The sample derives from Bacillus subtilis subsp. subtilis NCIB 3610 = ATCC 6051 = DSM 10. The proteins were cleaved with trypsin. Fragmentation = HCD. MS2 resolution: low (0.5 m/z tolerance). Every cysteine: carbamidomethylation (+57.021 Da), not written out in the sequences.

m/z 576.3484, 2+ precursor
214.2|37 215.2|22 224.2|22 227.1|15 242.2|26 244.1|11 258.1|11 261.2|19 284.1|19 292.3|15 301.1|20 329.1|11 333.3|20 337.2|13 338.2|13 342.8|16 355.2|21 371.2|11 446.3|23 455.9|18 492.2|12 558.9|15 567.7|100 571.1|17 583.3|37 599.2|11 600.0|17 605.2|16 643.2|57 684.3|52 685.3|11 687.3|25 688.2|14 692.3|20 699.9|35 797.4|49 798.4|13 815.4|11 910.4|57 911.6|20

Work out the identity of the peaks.
precursor-H2O²⁺ 567.7 | y8 910.4 | y6 684.3 | y7 797.4 | a2 214.2 | y5 583.3 | b2 242.2 | y4 446.3 | b2-H2O 224.2 | b3 355.2 | y8+i 911.6 | y3 333.3 | y8²⁺ 455.9 | y6²⁺ 342.8 | y5²⁺ 292.3 | y7+i 798.4 | b3-NH3 338.2 | b3-H2O 337.2 | y6+i 685.3

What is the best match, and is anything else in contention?
- QLILTHISAR - 99%

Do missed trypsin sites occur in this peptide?
It has none.